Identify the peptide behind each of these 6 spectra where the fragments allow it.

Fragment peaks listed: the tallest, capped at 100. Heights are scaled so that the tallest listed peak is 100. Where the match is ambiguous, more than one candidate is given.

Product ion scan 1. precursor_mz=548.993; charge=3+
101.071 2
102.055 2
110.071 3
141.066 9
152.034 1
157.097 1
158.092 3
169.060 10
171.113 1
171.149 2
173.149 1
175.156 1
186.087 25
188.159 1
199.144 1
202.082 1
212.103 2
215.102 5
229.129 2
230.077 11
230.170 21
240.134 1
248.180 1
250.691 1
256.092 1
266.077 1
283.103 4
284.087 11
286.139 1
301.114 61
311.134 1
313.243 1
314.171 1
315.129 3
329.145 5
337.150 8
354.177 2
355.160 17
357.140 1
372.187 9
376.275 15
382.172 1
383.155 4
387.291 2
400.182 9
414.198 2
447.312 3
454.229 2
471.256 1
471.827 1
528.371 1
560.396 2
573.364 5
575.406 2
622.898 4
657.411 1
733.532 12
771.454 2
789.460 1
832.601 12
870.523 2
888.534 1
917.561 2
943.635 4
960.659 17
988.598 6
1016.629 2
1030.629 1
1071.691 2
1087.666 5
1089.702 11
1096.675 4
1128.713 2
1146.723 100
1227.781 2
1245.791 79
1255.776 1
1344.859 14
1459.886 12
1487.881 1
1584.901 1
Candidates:
1. ANDVVGEQVK[+229.1629]K[+229.1629] (0.99)
Theoretical neutral mass: 1643.9612 Da | Bond coverage: 9 of 10 | Order not shown by the fragments: A1-N2
Fragment assignments: 101.07 (imm Q); 102.06 (imm E); 157.10 (int(VG)); 158.09 (a2); 169.06 (b2-NH3); 171.15 (int(VV-CO)); 186.09 (b2); 199.14 (int(VV)); 202.08 (int(ND-CO)); 215.10 (int(DV)); 230.08 (int(ND)); 230.17 (cleaved tag); 283.10 (b3-H2O); 284.09 (b3-NH3); 286.14 (int(VGE)); 301.11 (b3); 314.17 (int(DVV)); 315.13 (int(GEQ)); 329.15 (int(NDV)); 372.19 (a4); 376.28 (y1); 382.17 (b4-H2O); 383.16 (b4-NH3); 400.18 (b4); 414.20 (int(VGEQ)); 733.53 (y2); 832.60 (y3); 943.64 (y4-NH3); 960.66 (y4); 1071.69 (y5-H2O); 1089.70 (y5); 1128.71 (y6-H2O); 1146.72 (y6); 1227.78 (y7-H2O); 1245.79 (y7); 1344.86 (y8); 1459.89 (y9)

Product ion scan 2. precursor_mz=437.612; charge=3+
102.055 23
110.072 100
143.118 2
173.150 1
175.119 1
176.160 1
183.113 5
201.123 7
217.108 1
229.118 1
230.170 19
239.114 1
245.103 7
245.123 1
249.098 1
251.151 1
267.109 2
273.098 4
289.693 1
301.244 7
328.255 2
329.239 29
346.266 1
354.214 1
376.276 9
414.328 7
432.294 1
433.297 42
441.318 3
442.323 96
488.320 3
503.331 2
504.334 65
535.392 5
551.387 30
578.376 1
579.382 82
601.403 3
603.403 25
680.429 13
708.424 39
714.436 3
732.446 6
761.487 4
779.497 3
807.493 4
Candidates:
1. [+229.1629]-VLHEVAGK[+229.1629] (0.99)
Theoretical neutral mass: 1309.8124 Da | Bond coverage: 7 of 7 | Protein's organism: Staphylococcus aureus | Order not shown by the fragments: none
Fragment assignments: 102.06 (imm E); 110.07 (imm H); 201.12 (int(EV-CO)); 229.12 (int(EV)); 230.17 (cleaved tag); 239.11 (int(HE-CO)); 249.10 (int(HE-H2O)); 251.15 (int(LH)); 267.11 (int(HE)); 301.24 (a1); 329.24 (b1); 376.28 (y1); 414.33 (a2); 433.30 (y2); 442.32 (b2); 504.33 (y3); 551.39 (a3); 579.38 (b3); 603.40 (y4); 680.43 (a4); 708.42 (b4); 714.44 (y5-H2O); 732.45 (y5); 779.50 (a5); 807.49 (b5)

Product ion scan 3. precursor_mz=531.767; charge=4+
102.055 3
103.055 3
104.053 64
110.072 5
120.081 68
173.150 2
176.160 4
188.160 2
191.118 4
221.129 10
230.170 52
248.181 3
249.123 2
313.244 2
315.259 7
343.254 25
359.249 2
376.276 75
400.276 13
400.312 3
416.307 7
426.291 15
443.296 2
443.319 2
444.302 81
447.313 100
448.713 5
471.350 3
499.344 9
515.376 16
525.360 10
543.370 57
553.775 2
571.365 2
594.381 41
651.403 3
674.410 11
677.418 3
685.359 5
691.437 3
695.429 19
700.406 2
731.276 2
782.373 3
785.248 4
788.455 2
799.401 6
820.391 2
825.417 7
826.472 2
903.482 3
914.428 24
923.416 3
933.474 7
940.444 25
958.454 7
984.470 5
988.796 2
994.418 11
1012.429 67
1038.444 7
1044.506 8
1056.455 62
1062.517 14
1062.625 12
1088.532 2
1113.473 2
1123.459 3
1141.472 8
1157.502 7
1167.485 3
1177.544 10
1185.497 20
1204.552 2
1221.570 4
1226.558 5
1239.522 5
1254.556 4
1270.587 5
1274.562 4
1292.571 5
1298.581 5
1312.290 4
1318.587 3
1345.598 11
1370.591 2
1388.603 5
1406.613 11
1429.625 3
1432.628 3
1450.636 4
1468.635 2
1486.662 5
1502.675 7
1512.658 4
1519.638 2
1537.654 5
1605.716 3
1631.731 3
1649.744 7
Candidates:
1. [+229.1629]-LTVMNDDEIMTFAK[+229.1629] and a calcium ion in place of two protons (+37.947 Da), position not fixed by the fragments (0.90)
Protein's organism: Staphylococcus aureus
Fragment assignments: 104.05 (imm M); 120.08 (imm F); 221.13 (int(TF-CO)); 230.17 (cleaved tag); 249.12 (int(TF)); 315.26 (a1); 343.25 (b1); 359.25 (y1-NH3); 376.28 (y1); 416.31 (a2); 426.29 (b2-H2O); 444.30 (b2); 447.31 (y2); 515.38 (a3); 525.36 (b3-H2O); 543.37 (b3); 553.78 (y7^2); 594.38 (y3); 674.41 (b4); 677.42 (y4-H2O); 695.43 (y4); 788.46 (b5); 826.47 (y5); 903.48 (b6); 1088.53 (y7-H2O); 1157.50 (a8); 1167.49 (b8-H2O); 1185.50 (b8); 1204.55 (y8-NH3); 1221.57 (y8); 1270.59 (a9); 1298.58 (b9); 1318.59 (y9-H2O); 1429.63 (b10); 1432.63 (y10-H2O); 1450.64 (y10); 1512.66 (b11-H2O)

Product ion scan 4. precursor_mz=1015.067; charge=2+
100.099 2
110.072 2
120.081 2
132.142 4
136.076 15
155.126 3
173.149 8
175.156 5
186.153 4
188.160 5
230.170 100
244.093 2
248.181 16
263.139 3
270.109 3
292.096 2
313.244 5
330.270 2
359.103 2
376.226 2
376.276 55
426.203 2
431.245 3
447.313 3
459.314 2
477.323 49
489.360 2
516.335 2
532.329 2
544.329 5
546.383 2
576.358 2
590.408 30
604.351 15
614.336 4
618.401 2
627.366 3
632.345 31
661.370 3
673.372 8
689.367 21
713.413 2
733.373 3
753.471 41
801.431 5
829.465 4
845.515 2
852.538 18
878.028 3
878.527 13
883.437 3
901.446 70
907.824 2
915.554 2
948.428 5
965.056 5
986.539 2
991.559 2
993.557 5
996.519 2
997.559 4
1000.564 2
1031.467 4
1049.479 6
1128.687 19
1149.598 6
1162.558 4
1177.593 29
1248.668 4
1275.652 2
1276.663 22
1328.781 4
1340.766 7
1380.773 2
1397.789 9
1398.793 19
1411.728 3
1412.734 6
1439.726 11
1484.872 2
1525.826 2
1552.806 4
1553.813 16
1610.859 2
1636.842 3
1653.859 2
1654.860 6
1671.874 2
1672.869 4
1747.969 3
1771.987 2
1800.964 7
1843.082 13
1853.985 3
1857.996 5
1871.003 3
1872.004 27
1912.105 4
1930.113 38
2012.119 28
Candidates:
1. [+229.1629]-SSK[+100.0160]GPDLYVYLTK[+229.1629] (0.90)
Theoretical neutral mass: 2028.1185 Da | Bond coverage: 8 of 12 | Order not shown by the fragments: S1-K3, P5-D6, L7-Y8
Fragment assignments: 136.08 (imm Y); 230.17 (cleaved tag); 263.14 (int(YV)); 270.11 (int(GPD)); 376.23 (int(LYV)); 376.28 (y1); 426.20 (int(YVY)); 459.31 (y2-H2O); 477.32 (y2); 590.41 (y3); 604.35 (a3); 614.34 (b3-H2O); 632.35 (b3); 661.37 (a4); 689.37 (b4); 753.47 (y4); 852.54 (y5); 883.44 (b6-H2O); 901.45 (b6); 996.52 (b7-H2O); 1128.69 (y7); 1149.60 (a8); 1177.59 (b8); 1248.67 (a9); 1276.66 (b9); 1340.77 (y9); 1380.77 (y10-NH3); 1397.79 (y10); 1411.73 (a10); 1439.73 (b10); 1552.81 (b11); 1636.84 (b12-NH3); 1653.86 (b12)

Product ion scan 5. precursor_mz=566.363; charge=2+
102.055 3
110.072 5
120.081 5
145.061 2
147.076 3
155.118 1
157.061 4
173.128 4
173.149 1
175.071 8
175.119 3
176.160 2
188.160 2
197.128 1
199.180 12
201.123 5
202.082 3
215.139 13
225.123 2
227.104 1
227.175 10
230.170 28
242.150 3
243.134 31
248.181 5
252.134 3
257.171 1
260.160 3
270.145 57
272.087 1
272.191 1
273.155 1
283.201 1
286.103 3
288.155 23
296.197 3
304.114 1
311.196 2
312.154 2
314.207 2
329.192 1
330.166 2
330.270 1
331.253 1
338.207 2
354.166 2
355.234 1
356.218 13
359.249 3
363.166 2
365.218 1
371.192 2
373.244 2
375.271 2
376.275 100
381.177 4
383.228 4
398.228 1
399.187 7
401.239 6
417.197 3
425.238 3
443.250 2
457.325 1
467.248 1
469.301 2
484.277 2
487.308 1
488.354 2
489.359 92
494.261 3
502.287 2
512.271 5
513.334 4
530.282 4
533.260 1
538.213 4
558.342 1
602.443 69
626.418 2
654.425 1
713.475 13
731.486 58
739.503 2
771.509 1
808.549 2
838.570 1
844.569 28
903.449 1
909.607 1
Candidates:
1. SSILELIK[+229.1629] (0.99)
Theoretical neutral mass: 1130.7114 Da | Bond coverage: 6 of 7 | Order not shown by the fragments: none
Fragment assignments: 102.06 (imm E); 147.08 (a2); 157.06 (b2-H2O); 173.13 (int(SI-CO)); 175.07 (b2); 199.18 (int(IL-CO)); 201.12 (int(SI)); 215.14 (int(LE-CO)); 225.12 (int(LE-H2O)); 227.18 (int(IL)); 230.17 (cleaved tag); 243.13 (int(LE)); 260.16 (a3); 270.15 (b3-H2O); 288.16 (b3); 296.20 (int(SIL-H2O)); 314.21 (int(SIL)); 338.21 (int(ILE-H2O)); 356.22 (int(ILE)); 359.25 (y1-NH3); 373.24 (a4); 376.28 (y1); 383.23 (b4-H2O); 401.24 (b4); 443.25 (int(SILE)); 469.30 (int(ILEL)); 489.36 (y2); 502.29 (a5); 512.27 (b5-H2O); 530.28 (b5); 602.44 (y3); 713.48 (y4-H2O); 731.49 (y4); 844.57 (y5)

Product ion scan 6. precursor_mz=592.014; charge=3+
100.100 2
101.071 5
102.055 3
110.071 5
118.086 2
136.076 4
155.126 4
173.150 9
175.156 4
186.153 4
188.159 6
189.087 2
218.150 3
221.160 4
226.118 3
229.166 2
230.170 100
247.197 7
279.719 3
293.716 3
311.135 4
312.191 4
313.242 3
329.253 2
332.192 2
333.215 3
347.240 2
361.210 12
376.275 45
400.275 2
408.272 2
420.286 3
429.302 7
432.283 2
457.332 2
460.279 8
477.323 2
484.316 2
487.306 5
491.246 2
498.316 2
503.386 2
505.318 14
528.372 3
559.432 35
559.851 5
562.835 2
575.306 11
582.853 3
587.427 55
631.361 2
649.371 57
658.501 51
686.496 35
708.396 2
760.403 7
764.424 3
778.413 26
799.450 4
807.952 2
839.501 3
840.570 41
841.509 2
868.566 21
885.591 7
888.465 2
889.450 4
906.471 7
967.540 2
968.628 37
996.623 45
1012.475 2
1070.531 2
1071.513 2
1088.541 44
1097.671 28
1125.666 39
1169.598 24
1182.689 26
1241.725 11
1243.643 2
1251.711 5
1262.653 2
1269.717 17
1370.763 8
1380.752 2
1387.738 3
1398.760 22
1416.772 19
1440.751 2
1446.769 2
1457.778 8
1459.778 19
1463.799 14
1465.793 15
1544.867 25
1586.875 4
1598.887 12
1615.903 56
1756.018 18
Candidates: unknown

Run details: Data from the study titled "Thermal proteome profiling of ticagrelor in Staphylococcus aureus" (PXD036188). Organism: Staphylococcus aureus. Cells or lysate treated with ticagrelor doses, heated across a temperature range; soluble protein collected, processed by modified SP3, trypsin-digested, TMT-labelled, analysed by shotgun LC-MS/MS on a Q Exactive Orbitrap. Proteins were subjected to digestion with trypsin. Data were collected on Q Exactive.